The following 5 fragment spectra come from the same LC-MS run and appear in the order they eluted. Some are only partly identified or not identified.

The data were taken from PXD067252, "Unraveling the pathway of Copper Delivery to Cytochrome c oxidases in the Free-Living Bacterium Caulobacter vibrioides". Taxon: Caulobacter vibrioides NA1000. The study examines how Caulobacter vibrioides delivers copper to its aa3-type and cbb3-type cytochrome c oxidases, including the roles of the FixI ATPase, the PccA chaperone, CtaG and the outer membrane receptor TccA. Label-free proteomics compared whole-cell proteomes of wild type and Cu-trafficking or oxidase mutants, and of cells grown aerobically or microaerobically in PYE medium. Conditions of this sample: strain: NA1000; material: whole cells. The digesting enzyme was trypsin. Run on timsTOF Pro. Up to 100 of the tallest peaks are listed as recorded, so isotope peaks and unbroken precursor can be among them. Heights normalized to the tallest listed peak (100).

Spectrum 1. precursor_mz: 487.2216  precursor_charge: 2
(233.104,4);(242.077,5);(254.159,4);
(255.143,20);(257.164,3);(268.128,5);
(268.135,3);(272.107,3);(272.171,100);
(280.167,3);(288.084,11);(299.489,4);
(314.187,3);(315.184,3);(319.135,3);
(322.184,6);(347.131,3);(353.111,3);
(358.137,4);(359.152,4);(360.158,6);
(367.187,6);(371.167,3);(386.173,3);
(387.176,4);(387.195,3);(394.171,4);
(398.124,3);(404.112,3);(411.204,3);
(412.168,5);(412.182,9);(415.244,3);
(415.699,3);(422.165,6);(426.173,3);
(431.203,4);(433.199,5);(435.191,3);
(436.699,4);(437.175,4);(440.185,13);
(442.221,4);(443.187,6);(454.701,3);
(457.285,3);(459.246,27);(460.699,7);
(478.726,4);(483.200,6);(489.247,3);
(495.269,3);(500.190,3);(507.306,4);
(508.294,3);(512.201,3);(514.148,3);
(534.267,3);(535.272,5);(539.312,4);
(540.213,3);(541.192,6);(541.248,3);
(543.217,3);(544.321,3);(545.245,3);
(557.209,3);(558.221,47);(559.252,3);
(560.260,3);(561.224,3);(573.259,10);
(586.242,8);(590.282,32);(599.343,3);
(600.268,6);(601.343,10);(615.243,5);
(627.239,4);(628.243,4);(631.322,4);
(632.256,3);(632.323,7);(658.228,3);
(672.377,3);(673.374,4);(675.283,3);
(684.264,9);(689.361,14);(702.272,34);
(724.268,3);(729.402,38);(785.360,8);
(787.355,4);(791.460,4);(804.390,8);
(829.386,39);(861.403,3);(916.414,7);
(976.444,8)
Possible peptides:
1) GSDT[-18.0106]PFDPR | 0.65
2) GSD[-18.0106]TPFDPR | 0.25
From protein: Histidine ammonia-lyase (hutH, B8H2S1)
Peak annotations for the leading candidate: 272.171 (y2), 387.195 (y3), 534.267 (y4), 631.322 (y5), 829.386 (y7), 916.414 (y8), 440.185 (b5), 702.272 (b7), 254.159 (y2-H2O), 255.143 (y2-NH3), 242.077 (b3-H2O), 422.165 (b5-H2O), 684.264 (b7-H2O), 412.182 (a5), 360.158 (int. PFD)

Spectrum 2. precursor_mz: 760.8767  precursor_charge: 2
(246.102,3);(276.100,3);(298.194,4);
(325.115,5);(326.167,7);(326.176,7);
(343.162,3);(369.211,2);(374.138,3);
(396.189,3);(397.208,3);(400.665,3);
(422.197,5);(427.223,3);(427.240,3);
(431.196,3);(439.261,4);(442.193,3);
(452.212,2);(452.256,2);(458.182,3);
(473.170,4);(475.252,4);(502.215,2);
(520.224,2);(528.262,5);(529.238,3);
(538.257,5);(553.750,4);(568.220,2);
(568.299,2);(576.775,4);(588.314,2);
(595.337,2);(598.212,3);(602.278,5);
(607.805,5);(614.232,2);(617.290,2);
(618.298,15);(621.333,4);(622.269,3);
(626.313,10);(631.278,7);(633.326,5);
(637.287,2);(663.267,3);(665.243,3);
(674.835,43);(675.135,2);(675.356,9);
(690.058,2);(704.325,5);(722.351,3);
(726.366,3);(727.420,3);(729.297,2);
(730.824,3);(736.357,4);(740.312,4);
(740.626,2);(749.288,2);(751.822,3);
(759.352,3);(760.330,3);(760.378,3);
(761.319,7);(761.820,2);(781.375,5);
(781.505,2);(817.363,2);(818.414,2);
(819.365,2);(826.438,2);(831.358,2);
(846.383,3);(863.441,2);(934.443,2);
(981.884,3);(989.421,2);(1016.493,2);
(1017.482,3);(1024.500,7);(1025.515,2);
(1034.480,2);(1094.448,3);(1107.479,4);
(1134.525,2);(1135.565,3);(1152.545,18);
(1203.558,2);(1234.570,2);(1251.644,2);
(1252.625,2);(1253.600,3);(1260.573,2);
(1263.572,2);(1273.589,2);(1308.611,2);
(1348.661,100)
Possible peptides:
1) ATPVELEYNQ[+0.9840]VEK | 0.30
2) ATPVELEYN[+0.9840]QVEK | 0.15
Peak annotations for the leading candidate: 618.298 (y5), 781.375 (y6), 1152.545 (y9), 576.775 (y9 2+), 626.313 (y10 2+), 1348.661 (y11), 674.835 (y11 2+), 369.211 (b4), 1017.482 (b9), 1134.525 (y9-H2O), 1234.570 (y10-NH3), 343.162 (int. NQ[+0.9840]V), 568.299 (int. PVELE)

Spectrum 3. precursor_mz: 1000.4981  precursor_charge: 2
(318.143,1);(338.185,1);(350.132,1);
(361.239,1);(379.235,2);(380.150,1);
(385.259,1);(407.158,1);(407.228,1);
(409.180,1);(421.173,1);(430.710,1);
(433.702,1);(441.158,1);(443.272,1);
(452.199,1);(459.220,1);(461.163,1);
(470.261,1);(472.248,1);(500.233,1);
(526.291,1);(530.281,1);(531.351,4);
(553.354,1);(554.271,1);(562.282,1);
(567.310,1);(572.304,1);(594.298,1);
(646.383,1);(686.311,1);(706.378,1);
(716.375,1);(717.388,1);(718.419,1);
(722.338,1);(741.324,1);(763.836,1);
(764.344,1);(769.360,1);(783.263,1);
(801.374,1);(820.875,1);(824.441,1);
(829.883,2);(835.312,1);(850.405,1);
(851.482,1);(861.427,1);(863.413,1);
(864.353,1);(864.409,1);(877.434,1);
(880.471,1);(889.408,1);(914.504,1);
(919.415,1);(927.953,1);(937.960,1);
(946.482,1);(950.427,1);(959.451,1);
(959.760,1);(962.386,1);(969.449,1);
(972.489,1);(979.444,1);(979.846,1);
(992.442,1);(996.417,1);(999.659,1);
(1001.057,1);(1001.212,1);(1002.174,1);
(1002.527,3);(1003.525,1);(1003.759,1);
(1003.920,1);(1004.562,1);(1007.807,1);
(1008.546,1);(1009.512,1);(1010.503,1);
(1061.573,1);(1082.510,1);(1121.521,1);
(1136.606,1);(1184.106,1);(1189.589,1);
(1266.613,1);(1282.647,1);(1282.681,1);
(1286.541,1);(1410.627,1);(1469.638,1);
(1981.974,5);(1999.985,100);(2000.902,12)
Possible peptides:
1) KLAEEYEQ[+0.9840]QYADGLITK | 0.30
2) KLAEEYEQQ[+0.9840]YADGLITK | 0.25
Peak annotations for the leading candidate: 361.239 (y3), 531.351 (y5), 646.383 (y6), 880.471 (y8), 1008.546 (y9), 1266.613 (y11), 863.413 (b7), 992.442 (b8), 1469.638 (b12), 763.836 (b13 2+), 927.953 (y16-NH3 2+), 554.271 (b5-NH3), 716.375 (b6-H2O), 1999.985 (precursor), 764.344 (b13 2+ iso1)

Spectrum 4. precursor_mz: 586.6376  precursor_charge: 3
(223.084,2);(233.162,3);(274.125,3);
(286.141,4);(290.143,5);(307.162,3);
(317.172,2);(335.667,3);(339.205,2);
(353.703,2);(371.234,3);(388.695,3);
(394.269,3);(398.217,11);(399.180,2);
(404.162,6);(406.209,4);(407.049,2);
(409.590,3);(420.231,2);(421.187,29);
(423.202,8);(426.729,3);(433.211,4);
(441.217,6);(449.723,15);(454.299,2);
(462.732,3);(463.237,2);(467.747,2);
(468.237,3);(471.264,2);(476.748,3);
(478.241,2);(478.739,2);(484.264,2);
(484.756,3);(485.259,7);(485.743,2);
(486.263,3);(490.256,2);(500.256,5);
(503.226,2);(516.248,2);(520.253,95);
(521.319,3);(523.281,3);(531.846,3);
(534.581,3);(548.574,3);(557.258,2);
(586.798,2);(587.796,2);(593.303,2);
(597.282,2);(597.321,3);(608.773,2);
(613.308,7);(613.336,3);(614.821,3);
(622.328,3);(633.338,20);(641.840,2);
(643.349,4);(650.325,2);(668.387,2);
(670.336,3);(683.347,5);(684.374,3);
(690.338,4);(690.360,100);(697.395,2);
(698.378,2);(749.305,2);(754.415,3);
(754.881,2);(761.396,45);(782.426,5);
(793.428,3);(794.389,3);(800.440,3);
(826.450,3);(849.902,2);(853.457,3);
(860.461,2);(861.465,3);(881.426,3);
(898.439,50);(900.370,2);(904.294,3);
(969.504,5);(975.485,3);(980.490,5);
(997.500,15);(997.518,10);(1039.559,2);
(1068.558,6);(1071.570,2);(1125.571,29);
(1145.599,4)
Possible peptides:
1) SQFIHGLDVAGIVMDR | 0.99
Modifications: none | From protein: Large ribosomal subunit protein bL20 (rplT, B8H308) | Specificity: one end was not made by the enzyme
Peak annotations: 290.143 (y2), 421.187 (y3), 520.253 (y4), 633.338 (y5), 317.172 (y5 2+), 690.360 (y6), 761.396 (y7), 860.461 (y8), 975.485 (y9), 1145.599 (y11), 641.840 (y12 2+), 698.378 (y13 2+), 613.308 (b5), 307.162 (b5 2+), 670.336 (b6), 335.667 (b6 2+), 898.439 (b8), 449.723 (b8 2+), 997.518 (b9), 1068.558 (b10), 1125.571 (b11), 404.162 (y3-NH3), 503.226 (y4-NH3), 881.426 (b8-NH3), 441.217 (b8-NH3 2+), 980.490 (b9-NH3), 490.256 (b9-H2O 2+), 286.141 (int. GLD), 398.217 (int. FIH)

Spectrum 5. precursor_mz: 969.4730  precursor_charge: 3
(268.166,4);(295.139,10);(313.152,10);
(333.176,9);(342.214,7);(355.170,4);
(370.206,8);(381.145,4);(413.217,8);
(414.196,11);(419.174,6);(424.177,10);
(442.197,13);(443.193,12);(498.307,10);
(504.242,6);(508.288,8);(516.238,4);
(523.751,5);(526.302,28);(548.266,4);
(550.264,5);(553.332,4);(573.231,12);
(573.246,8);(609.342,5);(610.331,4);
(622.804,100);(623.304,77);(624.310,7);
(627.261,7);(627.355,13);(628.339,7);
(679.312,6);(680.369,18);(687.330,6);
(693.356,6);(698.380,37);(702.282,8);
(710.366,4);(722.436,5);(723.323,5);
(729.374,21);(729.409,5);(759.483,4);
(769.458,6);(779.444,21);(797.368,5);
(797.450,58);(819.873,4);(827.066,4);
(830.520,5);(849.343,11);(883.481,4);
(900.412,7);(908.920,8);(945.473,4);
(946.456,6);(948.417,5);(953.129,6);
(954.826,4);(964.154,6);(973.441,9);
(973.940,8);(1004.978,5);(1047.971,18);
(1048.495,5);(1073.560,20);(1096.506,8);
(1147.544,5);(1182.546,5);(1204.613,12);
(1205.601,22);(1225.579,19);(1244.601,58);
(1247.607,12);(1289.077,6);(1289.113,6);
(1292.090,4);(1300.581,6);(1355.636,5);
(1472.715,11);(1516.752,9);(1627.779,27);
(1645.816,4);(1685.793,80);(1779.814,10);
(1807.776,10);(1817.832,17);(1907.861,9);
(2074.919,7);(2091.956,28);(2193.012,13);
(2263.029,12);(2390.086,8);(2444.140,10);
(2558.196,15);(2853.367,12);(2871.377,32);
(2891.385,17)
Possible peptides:
1) GAALGGVTAVFEM[+15.9949]PNTEPTTTDPDALADK as its M+1 isotope | 0.90
Modifications: oxidation on M13 | From protein: Dihydroorotase (CCNA_00392, A0A0H3C5S1)
Peak annotations: 333.176 (y3), 729.374 (y7), 523.751 (y10 2+), 1147.544 (y11), 1244.601 (y12), 622.804 (y12 2+), 687.330 (y13 2+), 1685.793 (y16), 370.206 (b5), 526.302 (b7), 627.355 (b8), 698.380 (b9), 797.450 (b10), 1073.560 (b12), 414.196 (y8-NH3 2+), 1355.636 (y13-H2O), 508.288 (b7-H2O), 609.342 (b8-H2O), 680.369 (b9-H2O), 779.444 (b10-H2O), 342.214 (a5), 769.458 (a10), 295.139 (int. PNT-H2O), 313.152 (int. PNT), 419.174 (int. TTTD), 623.304 (y12 2+ iso1)